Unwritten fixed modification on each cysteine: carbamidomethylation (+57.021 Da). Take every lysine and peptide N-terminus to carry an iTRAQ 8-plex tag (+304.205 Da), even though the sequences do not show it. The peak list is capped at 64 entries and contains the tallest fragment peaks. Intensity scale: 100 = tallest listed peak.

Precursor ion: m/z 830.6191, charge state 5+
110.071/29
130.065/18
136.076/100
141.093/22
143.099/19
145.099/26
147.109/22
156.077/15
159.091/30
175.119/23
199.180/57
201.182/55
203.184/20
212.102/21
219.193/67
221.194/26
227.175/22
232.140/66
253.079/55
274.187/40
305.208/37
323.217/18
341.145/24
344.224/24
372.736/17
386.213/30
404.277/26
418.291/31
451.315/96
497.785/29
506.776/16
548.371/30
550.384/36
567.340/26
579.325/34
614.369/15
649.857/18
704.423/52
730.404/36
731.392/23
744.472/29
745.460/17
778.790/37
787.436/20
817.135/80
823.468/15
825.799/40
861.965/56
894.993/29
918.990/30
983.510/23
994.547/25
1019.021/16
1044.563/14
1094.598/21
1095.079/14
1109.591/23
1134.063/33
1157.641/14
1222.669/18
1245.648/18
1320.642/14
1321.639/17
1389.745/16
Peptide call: VYYPNAAYAQDVAEDGMPHKPYILLSGDDDGR
Confidence in the match: 60%
Precursor neutral mass: 4148.059 Da
Assigned peaks: imm(H) 110.07, imm(Y) 136.08, y1 175.12, y2 232.14, b1 404.28, b2 567.34, b3 730.40, b6-H2O 994.55, y12 1320.64, y12 iso1 1321.64

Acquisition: Biological source: Penaeus vannamei. The proteins had been digested by trypsin. Acquired on Q Exactive HF.